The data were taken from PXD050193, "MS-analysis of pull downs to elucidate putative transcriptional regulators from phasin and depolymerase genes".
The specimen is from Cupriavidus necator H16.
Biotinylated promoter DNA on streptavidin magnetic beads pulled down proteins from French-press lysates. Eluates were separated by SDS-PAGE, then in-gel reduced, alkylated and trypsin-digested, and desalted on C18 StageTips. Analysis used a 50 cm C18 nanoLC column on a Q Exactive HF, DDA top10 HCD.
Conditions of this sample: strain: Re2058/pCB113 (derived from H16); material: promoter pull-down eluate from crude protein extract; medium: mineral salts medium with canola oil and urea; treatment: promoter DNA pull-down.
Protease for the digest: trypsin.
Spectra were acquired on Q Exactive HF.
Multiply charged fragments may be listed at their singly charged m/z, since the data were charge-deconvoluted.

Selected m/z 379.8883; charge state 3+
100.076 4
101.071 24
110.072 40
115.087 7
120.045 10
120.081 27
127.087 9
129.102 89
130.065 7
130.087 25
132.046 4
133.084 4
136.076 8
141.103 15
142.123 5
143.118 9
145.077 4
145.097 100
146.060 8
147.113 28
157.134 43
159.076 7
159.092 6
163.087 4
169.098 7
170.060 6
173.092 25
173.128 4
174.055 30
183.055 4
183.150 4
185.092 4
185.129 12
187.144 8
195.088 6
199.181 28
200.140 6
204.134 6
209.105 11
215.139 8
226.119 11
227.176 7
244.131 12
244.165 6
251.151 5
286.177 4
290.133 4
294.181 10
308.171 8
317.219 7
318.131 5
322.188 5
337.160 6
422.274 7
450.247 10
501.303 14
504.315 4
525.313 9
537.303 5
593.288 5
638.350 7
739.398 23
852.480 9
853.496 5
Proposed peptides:
- TAILTTDKFK (very high, 99%)
Formula: C52H88N12O16
Calculated monoisotopic mass: 1136.6441 Da
Precursor mass error: -0.9 ppm
Intensity explained: 43%
Backbone bonds with an ion: 8 of 9
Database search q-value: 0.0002
Protein match: Beta sliding clamp (dnaN, Q0KFR7)
Residues: 275-284
Order not shown by the fragments: T1-A2
Peak labels:
100.076 4 n/a
101.071 24 n/a
110.072 40 n/a
115.087 7 n/a
120.045 10 n/a
120.081 27 imm. F
127.087 9 n/a
129.102 89 y1-H2O+
130.065 7 n/a
130.087 25 y1-NH3+
132.046 4 n/a
133.084 4 n/a
136.076 8 n/a
141.103 15 n/a
142.123 5 n/a
143.118 9 n/a
145.077 4 n/a
145.097 100 a2+
146.060 8 n/a
147.113 28 y1+
157.134 43 n/a
159.076 7 n/a
159.092 6 n/a
163.087 4 n/a
169.098 7 n/a
170.060 6 n/a
173.092 25 b2+
173.128 4 n/a
174.055 30 n/a
183.055 4 n/a
183.150 4 n/a
185.092 4 n/a
185.129 12 n/a
187.144 8 n/a
195.088 6 n/a
199.181 28 n/a
200.140 6 n/a
204.134 6 n/a
209.105 11 n/a
215.139 8 n/a
226.119 11 n/a
227.176 7 n/a
244.131 12 n/a
244.165 6 n/a
251.151 5 n/a
286.177 4 b3+
290.133 4 n/a
294.181 10 y2+
308.171 8 n/a
317.219 7 n/a
318.131 5 internal-TTD
322.188 5 n/a
337.160 6 n/a
422.274 7 y3+
450.247 10 n/a
501.303 14 n/a
504.315 4 n/a
525.313 9 n/a
537.303 5 y4+
593.288 5 n/a
638.350 7 y5+
739.398 23 y6+
852.480 9 y7+
853.496 5 n/a